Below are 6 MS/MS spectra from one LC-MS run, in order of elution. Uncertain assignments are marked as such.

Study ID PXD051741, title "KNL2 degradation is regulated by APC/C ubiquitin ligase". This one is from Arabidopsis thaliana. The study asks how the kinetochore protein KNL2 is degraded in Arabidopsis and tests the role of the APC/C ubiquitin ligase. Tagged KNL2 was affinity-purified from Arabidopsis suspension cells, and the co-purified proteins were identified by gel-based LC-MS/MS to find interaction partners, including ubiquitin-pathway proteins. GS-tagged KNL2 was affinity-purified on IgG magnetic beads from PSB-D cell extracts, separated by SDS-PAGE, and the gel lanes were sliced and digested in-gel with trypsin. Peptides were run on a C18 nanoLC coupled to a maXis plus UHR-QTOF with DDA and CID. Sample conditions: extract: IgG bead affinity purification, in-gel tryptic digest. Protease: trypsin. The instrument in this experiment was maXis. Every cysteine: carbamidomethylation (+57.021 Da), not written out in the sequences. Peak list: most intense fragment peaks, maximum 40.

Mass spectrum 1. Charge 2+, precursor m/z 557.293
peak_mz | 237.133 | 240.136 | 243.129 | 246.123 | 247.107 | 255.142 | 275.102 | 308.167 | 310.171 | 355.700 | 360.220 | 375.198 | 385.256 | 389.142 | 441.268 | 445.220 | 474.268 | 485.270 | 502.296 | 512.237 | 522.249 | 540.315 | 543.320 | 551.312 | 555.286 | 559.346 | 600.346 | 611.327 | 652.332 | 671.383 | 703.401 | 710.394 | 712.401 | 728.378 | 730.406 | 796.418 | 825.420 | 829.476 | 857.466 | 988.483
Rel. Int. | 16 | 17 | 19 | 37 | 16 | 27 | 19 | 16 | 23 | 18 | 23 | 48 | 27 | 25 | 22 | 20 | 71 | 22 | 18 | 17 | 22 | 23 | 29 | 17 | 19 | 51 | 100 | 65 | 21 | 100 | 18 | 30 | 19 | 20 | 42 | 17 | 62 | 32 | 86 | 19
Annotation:
255.142 y_2-NH3
385.256 y_3
543.320 y_5
600.346 y_6
671.383 y_7
857.466 y_8
Matches:
1. QQWAGSAIPR (prob. 99%)
Observed mass: 1112.571 Da
Order not fixed by the main ion series: S6-A7, I8-R10

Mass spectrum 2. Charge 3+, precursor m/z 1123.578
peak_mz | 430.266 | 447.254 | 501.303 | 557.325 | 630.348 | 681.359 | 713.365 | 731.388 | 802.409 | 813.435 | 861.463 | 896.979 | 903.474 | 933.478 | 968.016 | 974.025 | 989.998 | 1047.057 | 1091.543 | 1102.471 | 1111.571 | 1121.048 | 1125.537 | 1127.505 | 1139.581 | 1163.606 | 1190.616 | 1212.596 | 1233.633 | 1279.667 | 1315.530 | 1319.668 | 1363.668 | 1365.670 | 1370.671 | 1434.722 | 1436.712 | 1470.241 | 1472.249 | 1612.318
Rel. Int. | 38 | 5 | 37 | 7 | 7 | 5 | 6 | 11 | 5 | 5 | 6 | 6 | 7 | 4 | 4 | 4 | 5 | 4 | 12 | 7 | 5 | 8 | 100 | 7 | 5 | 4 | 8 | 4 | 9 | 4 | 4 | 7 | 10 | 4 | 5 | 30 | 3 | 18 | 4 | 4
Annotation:
430.266 y_4
501.303 y_5
630.348 y_6
731.388 y_7
861.463 b_18^2
896.979 b_19^2
903.474 y_9
968.016 b_21^2
1047.057 b_23^2
1091.543 y_11
1139.581 b_25^2
1233.633 b_27^2
1319.668 b_29^2
1363.668 y_14
1434.722 y_15
1470.241 b_32^2
Matches:
1. GKPLEQAPLASSSSAPSLAAAASNATSTATEAPSVK (prob. 90%)
Observed mass: 3367.712 Da
Order not fixed by the main ion series: G1-L18, N24-A25, T26-S27, T28-A29, P33-K36

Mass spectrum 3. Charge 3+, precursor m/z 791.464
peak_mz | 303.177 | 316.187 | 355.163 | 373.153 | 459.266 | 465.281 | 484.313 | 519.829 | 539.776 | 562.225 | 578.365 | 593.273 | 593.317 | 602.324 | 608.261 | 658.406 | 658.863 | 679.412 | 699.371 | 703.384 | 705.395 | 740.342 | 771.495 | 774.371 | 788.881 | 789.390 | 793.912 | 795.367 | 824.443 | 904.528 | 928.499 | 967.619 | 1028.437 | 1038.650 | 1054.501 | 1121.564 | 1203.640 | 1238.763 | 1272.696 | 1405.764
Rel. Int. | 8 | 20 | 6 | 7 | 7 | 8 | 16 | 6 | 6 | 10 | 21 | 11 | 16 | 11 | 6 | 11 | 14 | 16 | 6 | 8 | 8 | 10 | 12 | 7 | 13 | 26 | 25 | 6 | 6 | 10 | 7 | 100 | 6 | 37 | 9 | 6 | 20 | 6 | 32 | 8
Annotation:
355.163 int(PQE)
465.281 b_4
484.313 y_9^2
519.829 y_10^2
578.365 b_5
602.324 b_11-H2O^2
658.406 y_6
658.863 b_12-H2O^2
679.412 b_6
703.384 b_13^2
771.495 y_7
904.528 b_8
967.619 y_9
1038.650 y_10
1203.640 b_11-H2O
1238.763 y_12
1405.764 b_13
Matches:
1. THLLITPQETSIAPVITVTPLK (prob. 90%)
Observed mass: 2371.370 Da
Order not fixed by the main ion series: T1-L4, P7-Q8, E9-T10, S11-I12, P14-V15, T17-K22

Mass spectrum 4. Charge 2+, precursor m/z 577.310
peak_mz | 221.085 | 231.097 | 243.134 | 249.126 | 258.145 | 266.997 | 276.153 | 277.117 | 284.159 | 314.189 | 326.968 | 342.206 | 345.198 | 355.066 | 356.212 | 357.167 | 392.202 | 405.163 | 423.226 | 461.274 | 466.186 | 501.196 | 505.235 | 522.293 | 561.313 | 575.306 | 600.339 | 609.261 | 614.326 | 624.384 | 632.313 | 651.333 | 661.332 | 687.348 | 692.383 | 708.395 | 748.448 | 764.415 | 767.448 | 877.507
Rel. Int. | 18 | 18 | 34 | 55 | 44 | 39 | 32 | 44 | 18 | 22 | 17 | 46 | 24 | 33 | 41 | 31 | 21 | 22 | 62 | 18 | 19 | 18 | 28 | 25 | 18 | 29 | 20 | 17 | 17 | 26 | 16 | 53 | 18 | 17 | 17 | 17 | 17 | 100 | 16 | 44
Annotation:
243.134 int(IE)
249.126 a_2
258.145 y_2-H2O
276.153 y_2
277.117 b_2
423.226 y_3
522.293 y_4
614.326 b_5-H2O
651.333 y_5
764.415 y_6
877.507 y_7
Matches:
1. EFIIEVFEK (prob. 99%)
Observed mass: 1152.605 Da
Order not fixed by the main ion series: E1-F2, E8-K9

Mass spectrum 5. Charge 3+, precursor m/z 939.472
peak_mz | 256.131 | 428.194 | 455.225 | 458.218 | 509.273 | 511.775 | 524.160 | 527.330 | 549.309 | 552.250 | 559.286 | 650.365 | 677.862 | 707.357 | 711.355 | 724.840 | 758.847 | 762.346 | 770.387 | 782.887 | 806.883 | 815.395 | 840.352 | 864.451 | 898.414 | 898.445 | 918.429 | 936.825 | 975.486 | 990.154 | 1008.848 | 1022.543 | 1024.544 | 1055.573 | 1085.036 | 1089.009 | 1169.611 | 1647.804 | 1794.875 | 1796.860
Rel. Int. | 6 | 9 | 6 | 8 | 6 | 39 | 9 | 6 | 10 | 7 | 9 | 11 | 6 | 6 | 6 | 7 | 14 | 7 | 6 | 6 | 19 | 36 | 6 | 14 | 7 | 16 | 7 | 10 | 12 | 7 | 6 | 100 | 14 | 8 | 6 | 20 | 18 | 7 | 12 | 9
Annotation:
256.131 int(PAS)
511.775 y_8^2
549.309 y_4
559.286 int(PNFSL)
650.365 y_5
815.395 b_15-H2O^2
864.451 y_14^2
975.486 b_9
1022.543 y_8
1169.611 y_9
1647.804 b_15
1794.875 b_16
Matches:
1. KDDPASFTLNPNFSLFPQFTFNLR (prob. 90%)
Observed mass: 2815.394 Da
Order not fixed by the main ion series: K1-L9, P11-L15, P17-F19, F21-R24

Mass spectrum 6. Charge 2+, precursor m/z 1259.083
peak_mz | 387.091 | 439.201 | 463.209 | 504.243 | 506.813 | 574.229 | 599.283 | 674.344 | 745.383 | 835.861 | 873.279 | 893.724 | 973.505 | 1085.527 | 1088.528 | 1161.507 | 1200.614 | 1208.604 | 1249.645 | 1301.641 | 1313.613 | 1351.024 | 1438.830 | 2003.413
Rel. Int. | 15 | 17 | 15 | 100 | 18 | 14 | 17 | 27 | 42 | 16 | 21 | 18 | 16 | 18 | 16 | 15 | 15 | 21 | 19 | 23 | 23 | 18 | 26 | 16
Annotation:
504.243 y_4
574.229 b_4
674.344 y_6
745.383 y_7
973.505 y_9
1085.527 y_10-NH3
Matches:
1. (-17.03)-QFWEFDPNLGTPEDLAAVEEAR (prob. 60%)
Observed mass: 2516.151 Da